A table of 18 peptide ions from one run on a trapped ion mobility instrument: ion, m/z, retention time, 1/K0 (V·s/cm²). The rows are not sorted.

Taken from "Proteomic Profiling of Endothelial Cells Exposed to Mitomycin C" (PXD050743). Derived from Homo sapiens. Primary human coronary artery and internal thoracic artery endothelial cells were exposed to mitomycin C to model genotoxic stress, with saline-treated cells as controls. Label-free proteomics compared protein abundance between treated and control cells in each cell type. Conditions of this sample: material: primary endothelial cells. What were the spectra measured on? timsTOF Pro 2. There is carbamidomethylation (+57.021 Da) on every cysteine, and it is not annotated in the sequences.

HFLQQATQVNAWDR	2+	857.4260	28.2	1.100
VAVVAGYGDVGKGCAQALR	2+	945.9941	24.7	1.233
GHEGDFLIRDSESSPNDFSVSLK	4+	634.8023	38.8	0.910
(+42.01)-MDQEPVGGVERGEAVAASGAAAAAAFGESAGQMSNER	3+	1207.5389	53.8	1.396
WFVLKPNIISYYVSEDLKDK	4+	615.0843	58.4	0.955
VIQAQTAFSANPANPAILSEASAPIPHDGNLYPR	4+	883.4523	51.5	1.141
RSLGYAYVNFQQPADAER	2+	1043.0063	30.0	1.199
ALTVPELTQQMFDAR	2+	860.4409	54.3	1.125
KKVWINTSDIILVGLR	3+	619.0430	48.8	0.871
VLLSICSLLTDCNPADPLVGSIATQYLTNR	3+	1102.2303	62.9	1.229
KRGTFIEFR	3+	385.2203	17.6	0.727
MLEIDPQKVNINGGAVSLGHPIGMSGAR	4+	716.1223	46.1	1.010
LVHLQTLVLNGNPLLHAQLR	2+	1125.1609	52.5	1.358
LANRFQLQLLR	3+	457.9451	38.3	0.762
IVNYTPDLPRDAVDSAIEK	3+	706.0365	37.4	0.870
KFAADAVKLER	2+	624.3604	15.7	0.992
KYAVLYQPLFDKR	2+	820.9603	32.3	1.101
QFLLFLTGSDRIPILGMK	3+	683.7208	61.6	0.979